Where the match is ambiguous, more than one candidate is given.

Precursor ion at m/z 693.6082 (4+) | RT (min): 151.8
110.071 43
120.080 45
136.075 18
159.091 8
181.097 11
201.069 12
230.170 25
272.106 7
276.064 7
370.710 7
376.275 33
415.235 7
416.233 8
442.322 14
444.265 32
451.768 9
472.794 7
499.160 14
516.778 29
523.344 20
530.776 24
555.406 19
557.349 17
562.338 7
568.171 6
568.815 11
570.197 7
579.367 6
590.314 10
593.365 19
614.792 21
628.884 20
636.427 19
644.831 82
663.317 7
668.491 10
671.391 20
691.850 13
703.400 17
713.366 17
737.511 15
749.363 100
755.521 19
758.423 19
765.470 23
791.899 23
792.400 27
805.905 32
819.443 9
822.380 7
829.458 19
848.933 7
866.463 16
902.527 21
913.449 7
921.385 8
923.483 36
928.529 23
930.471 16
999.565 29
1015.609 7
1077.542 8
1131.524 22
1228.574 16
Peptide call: (+229.16)-VDLNSNGFIC(+57.02)DYELHELFK(+229.16) (prob. 99%)
Mods: a TMT 6/10/11-plex tag on the N-terminus, carbamidomethylation on C10 and a TMT 6/10/11-plex tag on K19
Calculated monoisotopic mass: 2770.4042 Da
Cleavages seen: 11 of 18
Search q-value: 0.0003
Taxon: Felis catus
Precursor neutral mass: 2770.404 Da
Order taken from the database: V1-D2, N6-I9, C10-E13
Ion assignments: 120.080 -> imm. F | 110.071 -> imm. H | 376.275 -> y1+ | 444.265 -> b2+ | 792.400 -> y10++ isotope | 230.170 -> cleaved tag | 791.899 -> y10++ | 765.470 -> y4+ | 902.527 -> y5+ | 671.391 -> b4+ | 523.344 -> y2+ | 636.427 -> y3+ | 758.423 -> b5+ | 136.075 -> imm. Y | 557.349 -> b3+ | 451.768 -> y5++ | 1015.609 -> y6+ | 913.449 -> y12-NH3++ | 568.171 -> internal C(+57.02)DYE

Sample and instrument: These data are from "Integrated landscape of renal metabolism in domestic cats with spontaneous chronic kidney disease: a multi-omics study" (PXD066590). The biological material was derived from Felis catus. Sample conditions: material: kidney cortex. Protease used: trypsin. Tandem mass spectra were obtained on Orbitrap Fusion Lumos.